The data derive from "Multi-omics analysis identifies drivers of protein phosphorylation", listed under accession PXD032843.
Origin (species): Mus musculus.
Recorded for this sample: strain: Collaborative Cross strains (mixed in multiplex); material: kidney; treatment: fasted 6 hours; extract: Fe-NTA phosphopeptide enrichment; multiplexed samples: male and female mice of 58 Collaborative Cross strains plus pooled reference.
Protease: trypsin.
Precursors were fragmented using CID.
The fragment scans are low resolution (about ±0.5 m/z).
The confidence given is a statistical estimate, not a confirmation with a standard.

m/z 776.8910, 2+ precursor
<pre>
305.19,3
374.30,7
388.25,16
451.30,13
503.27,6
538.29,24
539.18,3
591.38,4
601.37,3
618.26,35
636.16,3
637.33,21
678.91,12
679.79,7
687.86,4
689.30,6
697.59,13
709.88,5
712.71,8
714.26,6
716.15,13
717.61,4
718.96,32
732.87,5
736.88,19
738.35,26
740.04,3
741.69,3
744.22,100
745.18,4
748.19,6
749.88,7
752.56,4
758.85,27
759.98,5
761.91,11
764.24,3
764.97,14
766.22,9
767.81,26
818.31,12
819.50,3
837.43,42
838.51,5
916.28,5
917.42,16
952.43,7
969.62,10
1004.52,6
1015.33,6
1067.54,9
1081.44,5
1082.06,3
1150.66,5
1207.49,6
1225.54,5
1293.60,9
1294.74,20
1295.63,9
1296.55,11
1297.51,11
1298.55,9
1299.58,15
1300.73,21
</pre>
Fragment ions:
- y(5), 837.43
- b(3)-H3PO4, 618.26
- prec-H2O++, 767.81
- y(2), 538.29
- y(3), 637.33
- b(6)-H3PO4, 917.42
- y(1), 451.30
- b(3), 716.15
- b(5)-H3PO4, 818.31
- y(6), 952.43
- b(6), 1015.33
- b(4)-H3PO4, 689.30
- b(7)-H3PO4, 1004.52
- b(2)-H3PO4, 503.27
- b(5), 916.28
- y(5) isotope, 838.51
- y(7), 1081.44
- y(2) isotope, 539.18
Proposed peptide: [TMTpro]-S[Phospho]EDAEVSK[TMTpro]
Confidence in the match: firm
Modifications: a TMTpro tag on the N-terminus, phosphorylation on S1 and a TMTpro tag on K8 | Theoretical neutral mass: 1551.7679 Da | Precursor mass error: -0.3 ppm | Bond coverage: 6 of 7 | Protein's organism: Mus musculus | Observed mass: 1551.767 Da | Residues the ladder does not order: A4-E5